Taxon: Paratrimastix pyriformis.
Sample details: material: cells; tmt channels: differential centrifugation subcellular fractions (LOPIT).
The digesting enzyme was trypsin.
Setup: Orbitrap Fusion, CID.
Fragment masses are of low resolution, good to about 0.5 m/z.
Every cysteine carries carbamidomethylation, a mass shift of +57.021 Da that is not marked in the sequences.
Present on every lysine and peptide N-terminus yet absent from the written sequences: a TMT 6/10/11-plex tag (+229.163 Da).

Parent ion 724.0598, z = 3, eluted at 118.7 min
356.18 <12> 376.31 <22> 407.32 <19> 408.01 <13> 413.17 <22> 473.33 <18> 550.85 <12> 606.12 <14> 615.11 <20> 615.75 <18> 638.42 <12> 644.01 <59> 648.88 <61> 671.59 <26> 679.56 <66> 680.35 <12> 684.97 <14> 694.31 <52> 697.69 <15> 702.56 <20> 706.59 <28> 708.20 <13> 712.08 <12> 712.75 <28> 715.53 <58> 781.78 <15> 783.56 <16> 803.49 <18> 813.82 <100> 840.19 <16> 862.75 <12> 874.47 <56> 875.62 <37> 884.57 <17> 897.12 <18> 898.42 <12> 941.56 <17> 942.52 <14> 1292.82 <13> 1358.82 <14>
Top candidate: LVLTM[Oxidation]APEEGAPAELEVR
Reliability: very likely, 90%
Modified residues: oxidation on M5 | Molecular formula: C92[13C]4H161N22[15N]O31S | Precursor error: +1.0 ppm | Intensity explained: 47% | Backbone bonds with an ion: 5 of 17 | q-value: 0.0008 | Taxon: Paratrimastix pyriformis | Neutral mass: 2169.158 Da | Order taken from the database: L1-M5, P7-E9, P12-R18
Identified fragments:
356.18 <12> [?] 376.31 <22> [?] 407.32 <19> [y7^2+] 408.01 <13> [?] 413.17 <22> [?] 473.33 <18> [?] 550.85 <12> [?] 606.12 <14> [?] 615.11 <20> [?] 615.75 <18> [b9^2+] 638.42 <12> [b4-H2O] 644.01 <59> [b10^2+] 648.88 <61> [y12^2+] 671.59 <26> [?] 679.56 <66> [b11^2+] 680.35 <12> [?] 684.97 <14> [?] 694.31 <52> [?] 697.69 <15> [?] 702.56 <20> [?] 706.59 <28> [?] 708.20 <13> [?] 712.08 <12> [?] 712.75 <28> [?] 715.53 <58> [?] 781.78 <15> [?] 783.56 <16> [?] 803.49 <18> [b5] 813.82 <100> [y7] 840.19 <16> [?] 862.75 <12> [?] 874.47 <56> [b6] 875.62 <37> [b6 M+1] 884.57 <17> [y8] 897.12 <18> [?] 898.42 <12> [?] 941.56 <17> [y9] 942.52 <14> [?] 1292.82 <13> [?] 1358.82 <14> [?]